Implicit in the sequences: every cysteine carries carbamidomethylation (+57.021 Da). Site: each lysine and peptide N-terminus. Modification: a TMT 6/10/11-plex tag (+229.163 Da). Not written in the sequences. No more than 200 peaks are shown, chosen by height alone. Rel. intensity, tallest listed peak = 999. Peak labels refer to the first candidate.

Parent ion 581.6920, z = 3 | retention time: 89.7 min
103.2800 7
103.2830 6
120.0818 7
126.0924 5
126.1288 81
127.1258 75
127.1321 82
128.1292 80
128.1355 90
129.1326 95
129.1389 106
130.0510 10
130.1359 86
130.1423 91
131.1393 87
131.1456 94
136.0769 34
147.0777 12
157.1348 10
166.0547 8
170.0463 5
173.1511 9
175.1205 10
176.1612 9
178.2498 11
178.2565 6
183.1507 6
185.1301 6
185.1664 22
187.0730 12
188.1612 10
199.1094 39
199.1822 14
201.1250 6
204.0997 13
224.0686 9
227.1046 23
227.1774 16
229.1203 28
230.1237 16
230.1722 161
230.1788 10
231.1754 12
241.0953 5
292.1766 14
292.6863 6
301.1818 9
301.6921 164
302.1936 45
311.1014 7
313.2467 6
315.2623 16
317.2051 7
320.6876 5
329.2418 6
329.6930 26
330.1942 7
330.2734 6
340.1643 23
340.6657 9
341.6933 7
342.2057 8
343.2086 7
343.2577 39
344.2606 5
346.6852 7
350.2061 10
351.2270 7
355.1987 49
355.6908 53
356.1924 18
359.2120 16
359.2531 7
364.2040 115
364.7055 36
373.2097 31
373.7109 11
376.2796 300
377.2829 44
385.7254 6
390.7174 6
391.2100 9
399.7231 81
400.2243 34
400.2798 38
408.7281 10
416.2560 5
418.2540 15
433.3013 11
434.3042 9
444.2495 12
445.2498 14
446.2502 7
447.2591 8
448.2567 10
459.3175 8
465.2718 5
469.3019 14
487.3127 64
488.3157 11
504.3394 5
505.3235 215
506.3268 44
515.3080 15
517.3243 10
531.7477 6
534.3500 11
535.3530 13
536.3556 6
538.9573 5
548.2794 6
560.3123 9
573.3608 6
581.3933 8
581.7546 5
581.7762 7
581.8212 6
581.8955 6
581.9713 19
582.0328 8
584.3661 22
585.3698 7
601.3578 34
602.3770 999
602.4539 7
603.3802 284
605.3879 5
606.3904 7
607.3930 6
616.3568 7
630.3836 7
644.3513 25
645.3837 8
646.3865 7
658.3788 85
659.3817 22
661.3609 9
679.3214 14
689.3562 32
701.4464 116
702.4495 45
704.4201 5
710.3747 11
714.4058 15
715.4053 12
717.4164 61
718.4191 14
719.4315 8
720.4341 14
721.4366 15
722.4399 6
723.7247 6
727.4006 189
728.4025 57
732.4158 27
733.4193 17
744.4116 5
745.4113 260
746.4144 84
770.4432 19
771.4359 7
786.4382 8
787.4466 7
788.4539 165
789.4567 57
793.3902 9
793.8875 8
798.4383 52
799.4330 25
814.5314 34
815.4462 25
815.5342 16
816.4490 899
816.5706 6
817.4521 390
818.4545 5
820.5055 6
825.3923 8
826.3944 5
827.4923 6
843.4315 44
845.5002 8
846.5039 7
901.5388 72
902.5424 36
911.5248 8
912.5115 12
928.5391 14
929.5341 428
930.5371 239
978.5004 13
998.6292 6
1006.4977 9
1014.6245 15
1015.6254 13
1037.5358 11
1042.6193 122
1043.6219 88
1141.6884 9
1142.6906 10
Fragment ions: tag reporter (126.1288), tag reporter (127.1258), tag reporter (127.1321), tag reporter (128.1292), tag reporter (128.1355), tag reporter (129.1326), tag reporter (129.1389), tag reporter (130.1359), tag reporter (130.1423), tag reporter (131.1393), tag reporter (131.1456), int. AI-CO (157.1348), int. AI (185.1301), int. PE-CO (199.1094), int. IL-CO (199.1822), int. PE (227.1046), int. IL (227.1774), whole tag (230.1722), whole tag+i (231.1754), y(3)-H2O(2+) (292.6863), y(3)(2+) (301.6921), y(3)(2+)+i (302.1936), a(1) (315.2623), b(1) (343.2577), b(1)+i (344.2606), y(4)(2+) (351.2270), y(1)-NH3 (359.2531), y(1) (376.2796), y(1)+i (377.2829), b(2) (400.2798), a(3) (459.3175), b(3)-H2O (469.3019), b(3) (487.3127), b(3)+i (488.3157), y(2) (505.3235), y(2)+i (506.3268), a(4) (573.3608), y(3)-H2O (584.3661), y(3)-H2O+i (585.3698), b(4) (601.3578), y(3) (602.3770), y(3)+i (603.3802), a(5) (630.3836), b(5) (658.3788), b(5)+i (659.3817), y(4) (701.4464), y(4)+i (702.4495), a(6) (717.4164), a(6)+i (718.4191), b(6)-H2O (727.4006), b(6)-H2O+i (728.4025), b(6) (745.4113), b(6)+i (746.4144), a(7) (788.4539), a(7)+i (789.4567), b(7)-H2O (798.4383), y(5) (814.5314), y(5)+i (815.5342), b(7) (816.4490), b(7)+i (817.4521), b(7)+2i (818.4545), a(8) (901.5388), a(8)+i (902.5424), b(8)-H2O (911.5248), b(8)-NH3 (912.5115), b(8) (929.5341), b(8)+i (930.5371), a(9) (1014.6245), a(9)+i (1015.6254), b(9) (1042.6193), b(9)+i (1043.6219), b(10) (1141.6884), b(10)+i (1142.6906)
Interpretation: LGSNGSAILVPEK
Est. probability: 99%
Formula: C72[13C]8H137N17[15N]2O23 | Error: +11.3 ppm | Share of listed intensity explained: 81% | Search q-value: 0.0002 | Source protein: Flagellar M-ring protein (Dhaf_4150, B8FTR6) | Location: 78-90

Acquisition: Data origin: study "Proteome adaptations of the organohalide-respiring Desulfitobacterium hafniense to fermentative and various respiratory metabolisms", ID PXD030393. The sample was taken from Desulfitobacterium hafniense DCB-2. The sample: strain: DCB-2; material: cells; extract: OFF-Gel peptide fraction; fraction: 07. Protease: trypsin. Instrument: Orbitrap Fusion Lumos; fragmentation: HCD.